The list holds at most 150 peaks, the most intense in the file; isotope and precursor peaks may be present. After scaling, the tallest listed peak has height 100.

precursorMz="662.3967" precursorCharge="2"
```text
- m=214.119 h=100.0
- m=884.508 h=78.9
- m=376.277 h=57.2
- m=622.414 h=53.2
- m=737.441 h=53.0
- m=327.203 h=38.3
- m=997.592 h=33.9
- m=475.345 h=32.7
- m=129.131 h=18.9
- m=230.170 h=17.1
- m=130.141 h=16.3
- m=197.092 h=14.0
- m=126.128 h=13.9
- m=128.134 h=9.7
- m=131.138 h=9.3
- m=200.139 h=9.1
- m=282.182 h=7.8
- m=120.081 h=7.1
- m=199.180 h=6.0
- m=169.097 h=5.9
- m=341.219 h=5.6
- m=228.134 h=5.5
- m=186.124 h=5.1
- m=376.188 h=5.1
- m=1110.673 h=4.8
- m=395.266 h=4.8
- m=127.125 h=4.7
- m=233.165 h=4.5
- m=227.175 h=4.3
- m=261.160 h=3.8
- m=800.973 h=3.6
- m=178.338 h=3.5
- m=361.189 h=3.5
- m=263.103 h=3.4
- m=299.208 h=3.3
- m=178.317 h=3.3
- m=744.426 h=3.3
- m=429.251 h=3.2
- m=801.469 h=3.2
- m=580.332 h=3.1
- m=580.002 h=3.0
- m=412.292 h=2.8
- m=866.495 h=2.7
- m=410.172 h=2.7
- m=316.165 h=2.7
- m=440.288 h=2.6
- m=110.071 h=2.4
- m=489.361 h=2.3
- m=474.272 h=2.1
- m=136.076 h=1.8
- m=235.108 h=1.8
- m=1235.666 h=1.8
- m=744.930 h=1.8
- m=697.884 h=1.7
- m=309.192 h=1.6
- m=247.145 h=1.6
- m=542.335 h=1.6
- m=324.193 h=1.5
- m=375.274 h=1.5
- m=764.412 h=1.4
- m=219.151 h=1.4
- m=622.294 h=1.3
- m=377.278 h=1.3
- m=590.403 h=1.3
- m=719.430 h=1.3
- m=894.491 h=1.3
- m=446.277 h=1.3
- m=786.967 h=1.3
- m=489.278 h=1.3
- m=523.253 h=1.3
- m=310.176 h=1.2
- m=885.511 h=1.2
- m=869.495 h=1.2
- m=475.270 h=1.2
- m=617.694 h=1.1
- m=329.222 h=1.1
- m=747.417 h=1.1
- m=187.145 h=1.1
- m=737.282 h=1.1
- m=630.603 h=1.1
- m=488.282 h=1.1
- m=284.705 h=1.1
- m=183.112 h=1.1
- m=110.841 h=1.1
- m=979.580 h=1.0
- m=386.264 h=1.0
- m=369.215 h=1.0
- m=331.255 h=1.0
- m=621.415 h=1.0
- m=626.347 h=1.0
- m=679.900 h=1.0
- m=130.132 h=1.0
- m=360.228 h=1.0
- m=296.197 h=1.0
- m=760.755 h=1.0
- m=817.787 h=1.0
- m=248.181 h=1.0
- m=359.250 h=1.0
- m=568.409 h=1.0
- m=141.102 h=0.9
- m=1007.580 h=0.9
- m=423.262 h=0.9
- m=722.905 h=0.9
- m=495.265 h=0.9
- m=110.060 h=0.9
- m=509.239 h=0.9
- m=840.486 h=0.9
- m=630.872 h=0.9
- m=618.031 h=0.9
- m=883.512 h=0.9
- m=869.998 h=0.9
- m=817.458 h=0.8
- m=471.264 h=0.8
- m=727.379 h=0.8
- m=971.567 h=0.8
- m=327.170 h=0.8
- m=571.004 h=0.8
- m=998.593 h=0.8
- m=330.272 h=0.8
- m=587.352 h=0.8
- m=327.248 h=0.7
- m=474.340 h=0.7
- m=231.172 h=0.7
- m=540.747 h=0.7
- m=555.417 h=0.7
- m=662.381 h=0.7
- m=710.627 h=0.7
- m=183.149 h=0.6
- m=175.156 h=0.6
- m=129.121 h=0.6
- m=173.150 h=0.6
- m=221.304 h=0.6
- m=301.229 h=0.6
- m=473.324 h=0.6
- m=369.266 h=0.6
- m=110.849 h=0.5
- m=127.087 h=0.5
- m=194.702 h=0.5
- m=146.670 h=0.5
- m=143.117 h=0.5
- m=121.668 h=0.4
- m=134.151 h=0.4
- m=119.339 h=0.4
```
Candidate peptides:
#1 VNILFDFVK[TMT6plex] - high, 99%
PTMs: a TMT 6/10/11-plex tag on K9; Formula: C62[13C]4H103N12[15N]O15; Calculated mass: 1322.7801 Da; Intensity explained: 83%; Bond coverage: 7 of 8; Source protein: Eukaryotic translation initiation factor 5 (EIF5, P55010); Species: Homo sapiens
Ion assignments: 214.119 = b2, 884.508 = y5, 376.277 = y1, 622.414 = y3, 737.441 = y4, 327.203 = b3, 997.592 = y6, 475.345 = y2, 129.131 = tag reporter, 230.170 = intact tag, 130.141 = tag reporter, 197.092 = b2-17, 126.128 = tag reporter, 128.134 = tag reporter, 131.138 = tag reporter, 200.139 = int(NI-28), 120.081 = Imm-F, 199.180 = int(IL-28), 341.219 = int(NIL), 228.134 = int(NI), 186.124 = a2, 376.188 = int(LFD), 1110.673 = y7, 127.125 = tag reporter, 233.165 = int(LF-28), 227.175 = int(IL), 261.160 = int(LF), 263.103 = int(FD), 299.208 = a3, 412.292 = a4, 866.495 = y5-18, 410.172 = int(FDF), 440.288 = b4, 235.108 = int(FD-28), 309.192 = b3-18, 247.145 = int(FV), 219.151 = int(FV-28), 377.278 = y1 M+1, 719.430 = y4-18, 523.253 = int(LFDF), 310.176 = b3-17, 885.511 = y5 M+1, 979.580 = y6-18, 130.132 = tag reporter, 359.250 = y1-17, 423.262 = b4-17, 509.239 = int(FDFV), 998.593 = y6 M+1, 587.352 = b5, 231.172 = intact tag M+1

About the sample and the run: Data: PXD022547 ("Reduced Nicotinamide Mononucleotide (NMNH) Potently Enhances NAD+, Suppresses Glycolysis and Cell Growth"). The analysed material came from Homo sapiens. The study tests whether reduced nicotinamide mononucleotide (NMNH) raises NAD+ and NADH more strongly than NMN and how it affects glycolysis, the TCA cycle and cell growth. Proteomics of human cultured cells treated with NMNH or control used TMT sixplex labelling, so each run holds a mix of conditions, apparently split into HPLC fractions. Conditions of this sample: material: cultured cells. The proteins were cleaved with trypsin. Recorded with HCD fragmentation (instrument: Orbitrap Fusion Lumos).